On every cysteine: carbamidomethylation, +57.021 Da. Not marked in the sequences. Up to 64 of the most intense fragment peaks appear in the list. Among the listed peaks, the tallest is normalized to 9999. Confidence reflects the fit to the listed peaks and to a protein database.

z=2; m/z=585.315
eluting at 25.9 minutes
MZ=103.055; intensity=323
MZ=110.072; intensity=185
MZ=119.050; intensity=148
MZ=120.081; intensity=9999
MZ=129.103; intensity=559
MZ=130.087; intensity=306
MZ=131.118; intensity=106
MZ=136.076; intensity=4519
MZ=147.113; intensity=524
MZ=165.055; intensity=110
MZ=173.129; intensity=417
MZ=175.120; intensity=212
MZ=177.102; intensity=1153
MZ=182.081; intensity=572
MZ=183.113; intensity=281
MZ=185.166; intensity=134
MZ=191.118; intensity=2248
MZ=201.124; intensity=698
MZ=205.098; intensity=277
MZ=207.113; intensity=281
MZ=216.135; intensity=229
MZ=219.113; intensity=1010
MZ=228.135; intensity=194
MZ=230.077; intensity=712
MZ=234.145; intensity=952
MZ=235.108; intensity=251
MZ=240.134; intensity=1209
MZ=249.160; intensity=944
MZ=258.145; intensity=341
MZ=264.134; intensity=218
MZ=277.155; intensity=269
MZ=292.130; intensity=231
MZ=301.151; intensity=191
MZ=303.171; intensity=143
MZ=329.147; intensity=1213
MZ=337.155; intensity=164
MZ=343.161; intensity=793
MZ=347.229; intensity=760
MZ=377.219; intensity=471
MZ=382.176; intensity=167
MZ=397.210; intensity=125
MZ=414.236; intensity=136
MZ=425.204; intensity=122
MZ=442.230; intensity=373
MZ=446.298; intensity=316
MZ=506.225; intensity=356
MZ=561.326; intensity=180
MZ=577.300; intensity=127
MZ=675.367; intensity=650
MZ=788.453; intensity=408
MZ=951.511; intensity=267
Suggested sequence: FAYINDVLSK
Posterior probability: 0.99
Share of listed intensity explained: 82%; Backbone bonds with an ion: 8 of 9; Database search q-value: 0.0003; Measured neutral mass: 1168.615 Da
Peak labels: immonium F (120.081) | immonium Y (136.076) | a2 (191.118) | internal NDV (329.147) | b2 (219.113) | y2 (234.145) | internal YI-CO (249.160) | internal IND (343.161) | y3 (347.229) | internal ND (230.077) | internal LS (201.124) | y6 (675.367) | y1-H2O (129.103) | y1 (147.113) | internal LS-CO (173.129) | y7 (788.453) | internal INDV (442.230) | internal YIND (506.225) | y4 (446.298) | y1-NH3 (130.087) | internal AY-CO (207.113) | internal LS-H2O (183.113) | internal YI (277.155) | y8 (951.511) | internal AY (235.108) | y2-H2O (216.135) | internal IN (228.135) | y5 (561.326) | b3 (382.176)

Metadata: The peptides come from proteins digested with trypsin. Instrument | Q Exactive.